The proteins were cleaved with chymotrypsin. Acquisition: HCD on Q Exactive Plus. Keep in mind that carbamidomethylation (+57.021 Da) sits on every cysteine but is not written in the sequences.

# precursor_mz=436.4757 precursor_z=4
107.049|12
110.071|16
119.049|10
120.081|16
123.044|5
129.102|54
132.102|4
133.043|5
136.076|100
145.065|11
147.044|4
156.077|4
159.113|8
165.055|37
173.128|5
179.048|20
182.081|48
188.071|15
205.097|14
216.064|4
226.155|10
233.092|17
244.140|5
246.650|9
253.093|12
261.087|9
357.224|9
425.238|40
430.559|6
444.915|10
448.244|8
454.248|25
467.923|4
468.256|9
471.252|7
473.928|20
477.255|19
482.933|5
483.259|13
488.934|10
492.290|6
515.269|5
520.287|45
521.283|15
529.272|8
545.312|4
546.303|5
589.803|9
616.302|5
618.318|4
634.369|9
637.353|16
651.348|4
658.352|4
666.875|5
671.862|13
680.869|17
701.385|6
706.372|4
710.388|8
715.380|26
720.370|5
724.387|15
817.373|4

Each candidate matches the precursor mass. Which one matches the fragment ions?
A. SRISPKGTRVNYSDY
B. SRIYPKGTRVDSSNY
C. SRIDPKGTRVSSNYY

Candidate B.

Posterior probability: 0.99
Peaks accounted for: 136.076 -> imm(Y); 182.081 -> y1; 226.155 -> PK internal; 244.140 -> b2; 357.224 -> b3; 425.238 -> b11+++; 454.248 -> b12+++; 483.259 -> b13+++; 492.290 -> a4; 520.287 -> b4; 637.353 -> b11++; 671.862 -> b12-H2O++; 680.869 -> b12++; 715.380 -> b13-H2O++; 724.387 -> b13++